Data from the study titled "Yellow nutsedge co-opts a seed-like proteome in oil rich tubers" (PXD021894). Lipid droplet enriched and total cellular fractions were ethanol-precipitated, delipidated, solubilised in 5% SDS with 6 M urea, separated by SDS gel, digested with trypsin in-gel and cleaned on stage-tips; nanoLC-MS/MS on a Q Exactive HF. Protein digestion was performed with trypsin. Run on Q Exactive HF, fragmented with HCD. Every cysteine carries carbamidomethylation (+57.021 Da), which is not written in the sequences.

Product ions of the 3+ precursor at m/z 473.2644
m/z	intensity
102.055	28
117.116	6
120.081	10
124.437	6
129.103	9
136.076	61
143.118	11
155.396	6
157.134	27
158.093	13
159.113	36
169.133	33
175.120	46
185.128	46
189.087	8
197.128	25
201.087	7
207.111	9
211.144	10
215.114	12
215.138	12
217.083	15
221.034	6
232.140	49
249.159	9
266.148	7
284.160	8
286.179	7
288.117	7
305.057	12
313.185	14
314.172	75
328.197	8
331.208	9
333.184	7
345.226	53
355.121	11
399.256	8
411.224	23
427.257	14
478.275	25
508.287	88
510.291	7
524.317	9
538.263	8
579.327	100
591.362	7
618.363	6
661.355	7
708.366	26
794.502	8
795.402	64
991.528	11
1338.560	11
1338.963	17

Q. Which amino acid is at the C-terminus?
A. Arginine (R)

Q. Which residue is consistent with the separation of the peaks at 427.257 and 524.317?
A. Observed difference: 97.060. Matching residue: proline (P). Residue mass: 97.053.

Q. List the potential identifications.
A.
* IAQ(deam)IPVSEAYLGR	95%

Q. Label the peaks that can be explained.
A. 102.055 immonium E | 136.076 immonium Y | 157.134 a2 | 158.093 y1-NH3 | 169.133 int(PV-CO) | 175.120 y1 | 185.128 b2 | 189.087 int(SE-CO) | 197.128 int(PV) | 201.087 int(AQ(deam)) | 211.144 int(IP) | 215.114 y2-NH3 | 217.083 int(SE) | 232.140 y2 | 284.160 int(PVS) | 286.179 a3 | 314.172 b3 | 328.197 y3-NH3 | 345.226 y3 | 411.224 int(AQ(deam)IP) | 427.257 b4 | 508.287 y4 | 524.317 b5 | 579.327 y5 | 708.366 y6 | 795.402 y7 | 991.528 y9